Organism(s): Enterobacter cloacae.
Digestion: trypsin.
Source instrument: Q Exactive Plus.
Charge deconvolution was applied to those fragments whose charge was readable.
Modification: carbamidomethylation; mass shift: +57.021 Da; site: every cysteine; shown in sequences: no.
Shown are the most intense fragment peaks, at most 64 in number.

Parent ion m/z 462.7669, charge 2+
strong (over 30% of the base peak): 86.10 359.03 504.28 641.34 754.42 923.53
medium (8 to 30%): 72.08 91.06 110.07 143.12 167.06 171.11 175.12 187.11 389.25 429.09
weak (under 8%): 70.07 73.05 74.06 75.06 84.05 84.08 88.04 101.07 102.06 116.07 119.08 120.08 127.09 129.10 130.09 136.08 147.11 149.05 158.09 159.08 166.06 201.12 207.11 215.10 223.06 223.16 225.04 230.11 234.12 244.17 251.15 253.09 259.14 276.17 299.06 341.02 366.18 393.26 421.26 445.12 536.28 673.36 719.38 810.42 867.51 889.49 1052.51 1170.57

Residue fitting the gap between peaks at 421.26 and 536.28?
A gap of 115.02 fits aspartate (D), residue mass 115.03.

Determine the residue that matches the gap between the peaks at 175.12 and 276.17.
Subtraction gives 101.05, which matches the residue mass of threonine (T) (101.05).

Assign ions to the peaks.
175.12 is y1 +R | 276.17 is y2 +T | 389.25 is y3 +I | 504.28 is y4 +D | 641.34 is y5 +H | 754.42 is y6 +L | 867.51 is y7 +I | 171.11 is b2 +GI | 421.26 is b4 +LH | 536.28 is b5 +D | 158.09 is y1-NH3 | 259.14 is y2-NH3 | 143.12 is a2 | 393.26 is a4 | 223.16 is internal LH-CO | 251.15 is internal LH | 253.09 is internal HD | 366.18 is internal LHD | 74.06 is T immonium | 86.10 is L/I immonium | 88.04 is D immonium | 110.07 is H immonium

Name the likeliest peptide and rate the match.
  GILHDITR (99%)